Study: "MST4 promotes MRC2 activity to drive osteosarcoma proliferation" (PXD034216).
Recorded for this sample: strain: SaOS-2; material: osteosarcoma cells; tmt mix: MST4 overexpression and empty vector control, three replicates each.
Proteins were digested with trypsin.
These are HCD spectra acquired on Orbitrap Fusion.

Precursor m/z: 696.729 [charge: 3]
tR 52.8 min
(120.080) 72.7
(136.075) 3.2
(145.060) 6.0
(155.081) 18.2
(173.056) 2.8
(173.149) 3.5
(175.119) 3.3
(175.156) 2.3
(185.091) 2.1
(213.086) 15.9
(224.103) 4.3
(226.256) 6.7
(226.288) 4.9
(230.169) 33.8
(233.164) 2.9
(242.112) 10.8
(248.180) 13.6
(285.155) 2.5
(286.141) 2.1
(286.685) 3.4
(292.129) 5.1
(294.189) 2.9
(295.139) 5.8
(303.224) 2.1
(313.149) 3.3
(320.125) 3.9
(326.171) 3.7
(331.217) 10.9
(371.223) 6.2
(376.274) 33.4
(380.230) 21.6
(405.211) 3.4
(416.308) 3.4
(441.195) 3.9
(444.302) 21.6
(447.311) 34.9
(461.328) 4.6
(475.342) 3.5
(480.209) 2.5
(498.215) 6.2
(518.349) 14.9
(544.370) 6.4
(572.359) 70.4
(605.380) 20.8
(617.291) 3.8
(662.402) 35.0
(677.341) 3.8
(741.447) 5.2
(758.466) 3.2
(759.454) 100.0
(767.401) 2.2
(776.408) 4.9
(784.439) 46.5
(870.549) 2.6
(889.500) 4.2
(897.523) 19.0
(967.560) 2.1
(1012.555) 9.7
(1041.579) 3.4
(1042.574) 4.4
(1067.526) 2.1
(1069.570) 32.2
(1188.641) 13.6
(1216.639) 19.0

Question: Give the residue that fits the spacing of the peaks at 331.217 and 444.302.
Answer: The residue mass of leucine or isoleucine (L/I) is 113.084, which matches the gap of 113.085.

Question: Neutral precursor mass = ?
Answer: A neutral mass of 2087.165 Da follows from (m/z − 1.00728) × 3.

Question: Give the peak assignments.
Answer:
y1 376.27
y2 447.31
y3 518.35
y4 605.38
y5 662.40
y6 759.45
y6 2+ 380.23
b1 331.22
b2 444.30
b3 572.36
b5 784.44
b6 897.52
b7 1012.56
b8 1069.57
b9 1216.64
y4-H2O 2+ 294.19
y6-H2O 741.45
y6-H2O 2+ 371.22
a1 303.22
a2 416.31
a3 544.37
a8 1041.58
a9 1188.64
internal GS 145.06
internal PG 155.08
internal N[Deamidated]G 173.06
internal PD-CO 185.09
internal PD 213.09
internal PGS-H2O 224.10
internal PGS 242.11
internal LN[Deamidated]G 286.14
internal PGSA 313.15
internal N[Deamidated]GF 320.13
internal PDL 326.17
internal PDLN[Deamidated] 441.20
internal PDLN[Deamidated]G 498.22
immonium F 120.08
tag ion 230.17
a8 iso1 1042.57

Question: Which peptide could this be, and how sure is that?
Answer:
1) [TMT6plex]-TIQPDLN[Deamidated]GFIPGSAAK[TMT6plex] (prob. 99%)

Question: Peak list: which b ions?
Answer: b1, b2, b3, b5, b6, b7, b8 and b9.

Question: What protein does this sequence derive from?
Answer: RalBP1-associated Eps domain-containing protein 1 (REPS1, Q96D71), residues 295 to 310.